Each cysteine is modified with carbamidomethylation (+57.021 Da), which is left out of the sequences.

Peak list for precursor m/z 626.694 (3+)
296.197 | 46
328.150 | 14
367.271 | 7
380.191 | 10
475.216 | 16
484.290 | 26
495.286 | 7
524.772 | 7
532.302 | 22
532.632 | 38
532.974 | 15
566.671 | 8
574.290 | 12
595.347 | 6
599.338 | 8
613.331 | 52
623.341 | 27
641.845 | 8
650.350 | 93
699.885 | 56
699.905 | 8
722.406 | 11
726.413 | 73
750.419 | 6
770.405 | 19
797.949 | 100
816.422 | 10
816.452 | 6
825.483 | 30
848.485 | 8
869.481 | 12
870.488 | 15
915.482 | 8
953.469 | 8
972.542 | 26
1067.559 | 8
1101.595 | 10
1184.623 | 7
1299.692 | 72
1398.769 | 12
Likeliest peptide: LAVPVVPTEFVLEHLSK (confidence 99%)
Modified residues: none
Calculated mass: 1877.0662 Da
Share of listed intensity explained: 81%
Cleavages seen: 9 of 16
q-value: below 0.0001
Observed mass: 1877.060 Da
Annotation: 484.290 is y4 | 613.331 is y5 | 726.413 is y6 | 825.483 is y7 | 972.542 is y8 | 1101.595 is y9 | 1299.692 is y11 | 650.350 is y11(2+) | 1398.769 is y12 | 699.885 is y12(2+) | 797.949 is y14(2+) | 532.302 is y14(3+) | 1184.623 is y10-18 | 641.845 is y11-17(2+) | 296.197 is internal VPV | 328.150 is internal PTE | 380.191 is internal LEH | 475.216 is internal PTEF | 574.290 is internal PTEFV | 623.341 is internal PVVPTE | 532.632 is y14(3+) 13C

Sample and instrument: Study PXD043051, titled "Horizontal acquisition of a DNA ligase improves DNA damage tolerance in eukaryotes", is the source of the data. The biological source of the sample is Adineta vaga. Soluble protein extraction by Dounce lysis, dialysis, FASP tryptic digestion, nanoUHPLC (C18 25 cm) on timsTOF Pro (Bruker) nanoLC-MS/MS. Protein digestion was performed with trypsin. Tandem mass spectra were obtained on timsTOF Pro.